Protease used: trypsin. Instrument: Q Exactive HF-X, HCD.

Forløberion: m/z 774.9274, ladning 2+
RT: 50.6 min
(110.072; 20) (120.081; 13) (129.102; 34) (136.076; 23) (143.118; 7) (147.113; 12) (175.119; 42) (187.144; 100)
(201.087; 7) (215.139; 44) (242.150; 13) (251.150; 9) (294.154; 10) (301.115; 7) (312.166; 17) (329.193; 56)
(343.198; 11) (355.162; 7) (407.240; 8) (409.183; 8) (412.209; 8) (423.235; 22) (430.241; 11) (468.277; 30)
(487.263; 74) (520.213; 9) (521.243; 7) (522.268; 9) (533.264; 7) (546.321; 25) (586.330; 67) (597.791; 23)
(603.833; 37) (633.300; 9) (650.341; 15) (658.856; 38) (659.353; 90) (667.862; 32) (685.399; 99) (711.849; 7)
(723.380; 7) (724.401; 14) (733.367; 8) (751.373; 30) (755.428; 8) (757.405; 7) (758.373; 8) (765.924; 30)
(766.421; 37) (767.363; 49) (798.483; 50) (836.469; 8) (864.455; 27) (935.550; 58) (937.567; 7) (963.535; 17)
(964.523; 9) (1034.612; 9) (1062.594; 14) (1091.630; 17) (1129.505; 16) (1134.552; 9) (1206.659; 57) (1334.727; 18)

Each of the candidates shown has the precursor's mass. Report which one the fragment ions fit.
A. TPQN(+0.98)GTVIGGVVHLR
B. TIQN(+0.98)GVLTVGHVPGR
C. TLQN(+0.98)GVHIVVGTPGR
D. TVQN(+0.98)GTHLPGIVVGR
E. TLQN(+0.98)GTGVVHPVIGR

Option C, TLQN(+0.98)GVHIVVGTPGR.

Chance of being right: 99%
Peak labels:
m/z 110.07: H immonium
m/z 175.12: y1
m/z 187.14: a2
m/z 215.14: b2
m/z 242.15: internal-LQ
m/z 251.15: internal-HI
m/z 294.15: internal-GVH
m/z 301.12: internal-QN(+0.98)G
m/z 312.17: y3-NH3
m/z 329.19: y3
m/z 343.20: b3
m/z 407.24: internal-GVHI
m/z 409.18: internal-N(+0.98)GVH
m/z 430.24: y4
m/z 468.28: y9++
m/z 487.26: y5
m/z 546.32: y11++
m/z 586.33: y6
m/z 603.83: y12++
m/z 658.86: y13-H2O++
m/z 667.86: y13++
m/z 685.40: y7
m/z 723.38: a7
m/z 724.40: y14++
m/z 733.37: b7-H2O
m/z 751.37: b7
m/z 765.92: p-H2O++
m/z 766.42: p-NH3++
m/z 798.48: y8
m/z 864.46: b8
m/z 935.55: y9
m/z 963.54: b9
m/z 1034.61: y10
m/z 1062.59: b10
m/z 1091.63: y11
m/z 1206.66: y12
m/z 1334.73: y13